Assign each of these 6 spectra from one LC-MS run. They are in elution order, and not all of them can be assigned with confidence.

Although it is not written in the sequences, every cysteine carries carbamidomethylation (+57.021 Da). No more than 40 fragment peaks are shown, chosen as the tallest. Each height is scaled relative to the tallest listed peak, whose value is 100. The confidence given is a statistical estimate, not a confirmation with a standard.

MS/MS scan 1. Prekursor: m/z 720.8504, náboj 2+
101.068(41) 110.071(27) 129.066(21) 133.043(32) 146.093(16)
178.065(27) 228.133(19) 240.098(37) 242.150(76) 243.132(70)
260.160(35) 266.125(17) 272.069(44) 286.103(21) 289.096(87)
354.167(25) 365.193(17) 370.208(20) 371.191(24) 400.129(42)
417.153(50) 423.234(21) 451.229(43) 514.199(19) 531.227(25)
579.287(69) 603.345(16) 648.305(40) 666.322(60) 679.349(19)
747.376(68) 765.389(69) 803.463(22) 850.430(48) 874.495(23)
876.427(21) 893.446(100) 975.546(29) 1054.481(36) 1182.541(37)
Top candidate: VDVHQSVQCQQL
Probability: 99%
Also possible: none in contention
Calculated monoisotopic mass: 1439.6827 Da; Mass error: +2.5 ppm; Species: Sordaria macrospora; Stretches of unproven order: V1-H4, C9-Q10, Q11-L12
Ions assigned: 260.160 = y2, 451.229 = b4, 579.287 = b5, 666.322 = b6, 765.389 = b7, 893.446 = b8, 242.150 = y2-H2O, 243.132 = y2-NH3, 370.208 = y3-H2O, 371.191 = y3-NH3, 531.227 = y4-NH3, 648.305 = b6-H2O, 747.376 = b7-H2O, 876.427 = b8-NH3, 423.234 = a4, 228.133 = int(VQ), 266.125 = int(HQ), 289.096 = int(QC), 365.193 = int(VHQ), 417.153 = int(QCQ), 110.071 = immonium H, 133.043 = immonium C(cam)

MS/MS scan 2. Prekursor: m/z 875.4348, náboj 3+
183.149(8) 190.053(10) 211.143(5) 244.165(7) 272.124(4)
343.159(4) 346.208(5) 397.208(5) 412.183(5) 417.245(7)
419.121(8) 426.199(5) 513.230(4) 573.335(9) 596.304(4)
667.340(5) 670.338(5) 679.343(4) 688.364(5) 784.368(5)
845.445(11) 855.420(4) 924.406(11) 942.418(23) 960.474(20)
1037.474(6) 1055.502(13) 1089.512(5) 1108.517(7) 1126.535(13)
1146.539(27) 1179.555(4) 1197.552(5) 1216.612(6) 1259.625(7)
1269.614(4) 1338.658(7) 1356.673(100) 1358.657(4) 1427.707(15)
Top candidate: EAAATSPDQALAAAPLGEN[Deamidated]GTNGVAGAAK
Probability: 65%
Also possible: EAAATSPDQALAAAPLGENGTN[Deamidated]GVAGAAK, probability 35%
These differ only in where the modification sits.
Species: Sordaria macrospora
Ions assigned (best match): 346.208 = y4, 417.245 = y5, 573.335 = y7, 845.445 = y10, 960.474 = y11, 1089.512 = y12, 1146.539 = y13, 1259.625 = y14, 1356.673 = y15, 1427.707 = y16, 272.124 = b3, 343.159 = b4, 942.418 = b10, 1055.502 = b11, 1126.535 = b12, 1338.658 = y15-H2O, 426.199 = b5-H2O, 513.230 = b6-H2O, 924.406 = b10-H2O, 1108.517 = b12-H2O, 1179.555 = b13-H2O, 183.149 = int(PL-CO), 211.143 = int(PL), 397.208 = int(PLGE), 412.183 = int(PDQA), 596.304 = int(PDQALA)

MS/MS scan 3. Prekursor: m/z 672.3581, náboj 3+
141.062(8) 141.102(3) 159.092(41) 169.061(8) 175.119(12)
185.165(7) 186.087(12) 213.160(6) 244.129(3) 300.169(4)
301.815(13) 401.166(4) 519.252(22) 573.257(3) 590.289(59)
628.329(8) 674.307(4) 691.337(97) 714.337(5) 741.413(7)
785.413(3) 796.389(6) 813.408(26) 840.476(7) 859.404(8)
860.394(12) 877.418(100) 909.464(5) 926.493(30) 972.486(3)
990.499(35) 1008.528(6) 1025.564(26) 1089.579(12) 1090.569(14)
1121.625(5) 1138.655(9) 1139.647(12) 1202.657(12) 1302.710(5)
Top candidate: ANN[Deamidated]GLDKVIVLWTANTER
Probability: 90%
Also possible: none in contention
Calculated monoisotopic mass: 2014.0484 Da; Mass error: +2.0 ppm; Species: Sordaria macrospora; Stretches of unproven order: A1-N2, N3-K7, N15-E17
Ions assigned: 175.119 = y1, 519.252 = y4, 590.289 = y5, 691.337 = y6, 877.418 = y7, 990.499 = y8, 1089.579 = y9, 1202.657 = y10, 186.087 = b2, 714.337 = b7, 813.408 = b8, 926.493 = b9, 1025.564 = b10, 1138.655 = b11, 573.257 = y5-NH3, 674.307 = y6-NH3, 859.404 = y7-H2O, 860.394 = y7-NH3, 972.486 = y8-H2O, 169.061 = b2-NH3, 796.389 = b8-NH3, 909.464 = b9-NH3, 1008.528 = b10-NH3, 1121.625 = b11-NH3, 785.413 = a8, 185.165 = int(VI-CO), 213.160 = int(VI), 244.129 = int(DK), 300.169 = int(LW), 401.166 = int(N[Deamidated]GLD), 159.092 = immonium W

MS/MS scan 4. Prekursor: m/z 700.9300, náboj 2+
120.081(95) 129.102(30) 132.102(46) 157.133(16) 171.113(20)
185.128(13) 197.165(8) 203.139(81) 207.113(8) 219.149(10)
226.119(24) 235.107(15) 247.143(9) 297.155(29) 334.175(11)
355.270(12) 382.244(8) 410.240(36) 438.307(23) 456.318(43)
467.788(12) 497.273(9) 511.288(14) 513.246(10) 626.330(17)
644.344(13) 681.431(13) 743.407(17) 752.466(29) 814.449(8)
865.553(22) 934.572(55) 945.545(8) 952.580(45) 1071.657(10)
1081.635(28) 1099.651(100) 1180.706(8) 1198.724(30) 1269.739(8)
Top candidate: KILTPQALSFVAL
Probability: 99%
Also possible: none in contention
Calculated monoisotopic mass: 1399.8439 Da; Mass error: +1.1 ppm; Species: Sordaria macrospora; Stretches of unproven order: K1-L3, P5-Q6
Ions assigned: 132.102 = y1, 203.139 = y2, 945.545 = y9, 355.270 = b3, 456.318 = b4, 681.431 = b6, 752.466 = b7, 865.553 = b8, 952.580 = b9, 1099.651 = b10, 1198.724 = b11, 185.128 = y2-H2O, 438.307 = b4-H2O, 934.572 = b9-H2O, 467.788 = b9-H2O^2, 1081.635 = b10-H2O, 1180.706 = b11-H2O, 1071.657 = a10, 171.113 = int(VA), 207.113 = int(SF-CO), 219.149 = int(FV-CO), 226.119 = int(PQ), 235.107 = int(SF), 247.143 = int(FV), 297.155 = int(PQA), 334.175 = int(SFV), 410.240 = int(PQAL), 497.273 = int(PQALS), 644.344 = int(PQALSF), 120.081 = immonium F

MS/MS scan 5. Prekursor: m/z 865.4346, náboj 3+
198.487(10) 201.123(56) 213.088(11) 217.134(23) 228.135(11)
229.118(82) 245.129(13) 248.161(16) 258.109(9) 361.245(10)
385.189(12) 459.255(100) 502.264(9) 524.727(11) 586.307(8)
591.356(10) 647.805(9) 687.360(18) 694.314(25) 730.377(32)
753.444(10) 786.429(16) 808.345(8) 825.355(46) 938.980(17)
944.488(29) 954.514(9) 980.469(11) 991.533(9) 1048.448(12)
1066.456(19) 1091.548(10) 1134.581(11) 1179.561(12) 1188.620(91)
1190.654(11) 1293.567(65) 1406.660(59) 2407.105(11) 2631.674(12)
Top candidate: [Delta:H(2)C(2)]-EGLSSGHMPGSINIPFSAVLDPNTK
Probability: 85%
Also possible: none in contention
Calculated monoisotopic mass: 2593.2846 Da; Mass error: -1.0 ppm; Species: Sordaria macrospora; Stretches of unproven order: E1-G2, L3-S4, S5-H7, P9-S11, P15-F16, S17-A18, L20-D21, P22-N23, T24-K25
Ions assigned: 248.161 = y2, 459.255 = y4, 687.360 = y6, 786.429 = y7, 944.488 = y9, 1188.620 = y11, 1091.548 = y21^2, 213.088 = b2, 694.314 = b7, 825.355 = b8, 1066.456 = b11, 1179.561 = b12, 1293.567 = b13, 1406.660 = b14, 586.307 = y11-NH3^2, 1048.448 = b11-H2O, 524.727 = b11-H2O^2, 201.123 = int(LS), 217.134 = int(PF-CO), 228.135 = int(IN), 229.118 = int(LD), 245.129 = int(PF), 502.264 = int(PFSAV)

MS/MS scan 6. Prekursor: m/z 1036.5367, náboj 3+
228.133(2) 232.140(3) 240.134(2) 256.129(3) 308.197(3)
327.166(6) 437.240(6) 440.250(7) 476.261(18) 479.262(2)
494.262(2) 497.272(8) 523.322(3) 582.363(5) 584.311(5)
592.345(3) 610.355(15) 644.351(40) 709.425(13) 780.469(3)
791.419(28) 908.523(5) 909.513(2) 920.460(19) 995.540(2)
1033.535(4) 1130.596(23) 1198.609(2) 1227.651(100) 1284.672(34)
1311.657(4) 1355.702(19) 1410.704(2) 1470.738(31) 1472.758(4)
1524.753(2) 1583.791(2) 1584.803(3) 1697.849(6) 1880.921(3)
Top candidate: SPAALGIVAQSSN[Deamidated]GGVNIDAGPPIEFPAPFGR
Probability: 90%
Also possible: none in contention
Calculated monoisotopic mass: 3106.5724 Da; Mass error: +5.1 ppm; Species: Sordaria macrospora; Stretches of unproven order: S1-A3, S12-G15, P27-A28, P29-F30, G31-R32
Ions assigned: 232.140 = y2, 476.261 = y4, 644.351 = y6, 791.419 = y7, 920.460 = y8, 1033.535 = y9, 1130.596 = y10, 1227.651 = y11, 1284.672 = y12, 1355.702 = y13, 1470.738 = y14, 1697.849 = y16, 256.129 = b3, 327.166 = b4, 440.250 = b5, 497.272 = b6, 610.355 = b7, 709.425 = b8, 780.469 = b9, 908.523 = b10, 995.540 = b11, 1311.657 = b15, 1524.753 = b17, 1880.921 = b21, 479.262 = b6-H2O, 592.345 = b7-H2O, 228.133 = a3, 582.363 = a7, 240.134 = int(PAA), 308.197 = int(PPI), 437.240 = int(PPIE), 523.322 = int(PAALGI), 584.311 = int(PPIEF)

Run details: Sample: Sordaria macrospora. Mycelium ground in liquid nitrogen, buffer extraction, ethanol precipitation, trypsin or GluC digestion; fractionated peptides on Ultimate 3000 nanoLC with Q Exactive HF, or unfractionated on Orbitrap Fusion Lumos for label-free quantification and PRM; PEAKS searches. Sample conditions: strain: R19027 (wild type); genotype: wild type; genome: PRJNA391581; material: mycelium; time: 7 days; medium: BMM liquid medium; method: trypsin digestion, pH 8. Digestion enzyme: trypsin.